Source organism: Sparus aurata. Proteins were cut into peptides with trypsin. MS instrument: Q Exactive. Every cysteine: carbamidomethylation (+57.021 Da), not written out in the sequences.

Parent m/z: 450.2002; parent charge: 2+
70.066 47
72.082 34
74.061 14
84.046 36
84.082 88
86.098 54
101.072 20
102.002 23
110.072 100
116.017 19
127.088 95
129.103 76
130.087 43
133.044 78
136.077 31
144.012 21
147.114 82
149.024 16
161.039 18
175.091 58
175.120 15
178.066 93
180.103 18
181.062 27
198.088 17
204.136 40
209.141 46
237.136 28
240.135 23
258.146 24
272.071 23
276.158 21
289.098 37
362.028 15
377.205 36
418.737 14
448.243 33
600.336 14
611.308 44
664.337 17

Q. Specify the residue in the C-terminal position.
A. K, that is, lysine.

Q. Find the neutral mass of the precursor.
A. The calculation (m/z − 1.00728) × 2 returns 898.386 Da.

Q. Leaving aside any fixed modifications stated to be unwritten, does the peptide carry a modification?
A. Nope.

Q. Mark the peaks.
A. 84.082 [imm K-NH3], 147.114 [y1], 133.044 [a1], 129.103 [y1-H2O], 611.308 [y5], 130.087 [y1-NH3], 289.098 [b2], 377.205 [y3], 84.046 [imm E-H2O], 448.243 [y4], 136.077 [imm Y], 258.146 [y2-H2O], 272.071 [b2-NH3], 276.158 [y2], 101.072 [imm Q], 74.061 [imm T]

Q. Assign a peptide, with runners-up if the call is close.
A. CQYATEK [high, 99%]

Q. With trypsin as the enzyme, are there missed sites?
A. No missed cleavages.

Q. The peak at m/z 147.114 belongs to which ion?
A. m/z 147.114 is labelled y1, which refers to the last residue (K), charge 1+.

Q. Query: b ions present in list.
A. b2.